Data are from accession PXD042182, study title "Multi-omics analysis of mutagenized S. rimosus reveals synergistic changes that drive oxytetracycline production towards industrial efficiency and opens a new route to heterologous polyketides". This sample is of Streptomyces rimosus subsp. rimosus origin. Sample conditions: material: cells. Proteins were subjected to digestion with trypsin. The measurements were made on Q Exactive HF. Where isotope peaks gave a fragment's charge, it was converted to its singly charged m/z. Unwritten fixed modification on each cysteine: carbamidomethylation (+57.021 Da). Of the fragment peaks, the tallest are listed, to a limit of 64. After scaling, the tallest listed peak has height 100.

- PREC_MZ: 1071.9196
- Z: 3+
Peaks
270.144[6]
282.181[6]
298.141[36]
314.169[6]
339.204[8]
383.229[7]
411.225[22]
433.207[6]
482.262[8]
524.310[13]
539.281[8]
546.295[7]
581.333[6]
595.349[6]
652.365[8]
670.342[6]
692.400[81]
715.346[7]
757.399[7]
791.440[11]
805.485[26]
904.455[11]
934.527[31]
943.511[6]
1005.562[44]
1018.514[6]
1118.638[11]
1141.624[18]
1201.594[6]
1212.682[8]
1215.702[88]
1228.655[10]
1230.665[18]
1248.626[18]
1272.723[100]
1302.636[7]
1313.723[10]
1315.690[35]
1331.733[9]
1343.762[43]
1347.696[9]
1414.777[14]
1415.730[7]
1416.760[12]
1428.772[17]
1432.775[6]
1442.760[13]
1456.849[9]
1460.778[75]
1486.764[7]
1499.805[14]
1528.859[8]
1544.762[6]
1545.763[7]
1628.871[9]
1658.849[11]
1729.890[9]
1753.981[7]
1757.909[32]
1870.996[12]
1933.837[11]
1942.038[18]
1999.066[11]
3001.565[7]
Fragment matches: 270.144 is internal PAT, 282.181 is internal PLA, 298.141 is internal EPA, 339.204 is b4-H2O, 383.229 is internal LPAT, 411.225 is internal PAEL, 433.207 is internal PATY, 482.262 is internal PAELA, 524.310 is y4, 539.281 is internal PAELAG, 546.295 is internal PATYI, 595.349 is y5, 692.400 is y6, 791.440 is b8, 805.485 is y7, 934.527 is y8, 1005.562 is y9, 1118.638 is y10, 1212.682 is b13-H2O, 1215.702 is y11, 1272.723 is y12, 1313.723 is b14-H2O, 1331.733 is b14, 1343.762 is y13, 1432.775 is a15, 1442.760 is b15-H2O, 1456.849 is y14, 1460.778 is b15, 1628.871 is b17, 1753.981 is y17, 1757.909 is b18, 1870.996 is b19, 1942.038 is b20, 1999.066 is b21
Top hit: IVGSVTPHPGATLTEPAELAGPLAELPATYIK
How sure: 99%
Mods: none
Formula: C147H237N35O45
Theoretical neutral mass: 3212.7333 Da
Precursor mass error: +1.1 ppm
Cleavages seen: 15 of 31
From protein: Alpha/beta hydrolase family protein (SRIMR7_37690, A0ABY3ZDP5)
Order taken from the database: I1-H8, P9-T14, P16-A17, T29-K32